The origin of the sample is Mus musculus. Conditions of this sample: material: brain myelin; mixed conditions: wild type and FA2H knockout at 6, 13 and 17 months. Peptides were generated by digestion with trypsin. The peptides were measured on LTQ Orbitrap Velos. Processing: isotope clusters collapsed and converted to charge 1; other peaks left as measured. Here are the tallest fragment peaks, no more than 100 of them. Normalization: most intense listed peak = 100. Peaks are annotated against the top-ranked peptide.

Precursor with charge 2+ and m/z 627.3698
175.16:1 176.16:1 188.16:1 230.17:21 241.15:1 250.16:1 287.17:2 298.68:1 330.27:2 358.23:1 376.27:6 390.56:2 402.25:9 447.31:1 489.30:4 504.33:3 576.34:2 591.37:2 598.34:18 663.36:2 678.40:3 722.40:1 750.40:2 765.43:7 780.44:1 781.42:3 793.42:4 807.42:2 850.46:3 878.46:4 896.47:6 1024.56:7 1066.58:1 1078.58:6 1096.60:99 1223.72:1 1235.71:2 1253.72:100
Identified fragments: 376.27 = y1 +K(tmt), 447.31 = y2 +A, 504.33 = y3 +G, 591.37 = y4 +S, 678.40 = y5 +S, 765.43 = y6 +S, 896.47 = y7 +M, 489.30 = b2 +K(tmt)M, 576.34 = b3 +S, 663.36 = b4 +S, 750.40 = b5 +S, 807.42 = b6 +G, 878.46 = b7 +A, 330.27 = a1, 722.40 = a5, 850.46 = a7, 1253.72 = prec, 230.17 = whole tag
ID: K(tmt)MSSSGAK(tmt) (80%); alternatively (tmt)-KMSSSGAK(tmt) (10%)
Protein: 2',3'-cyclic-nucleotide 3'-phosphodiesterase (Cnp, P16330)
Protein's organism: Mus musculus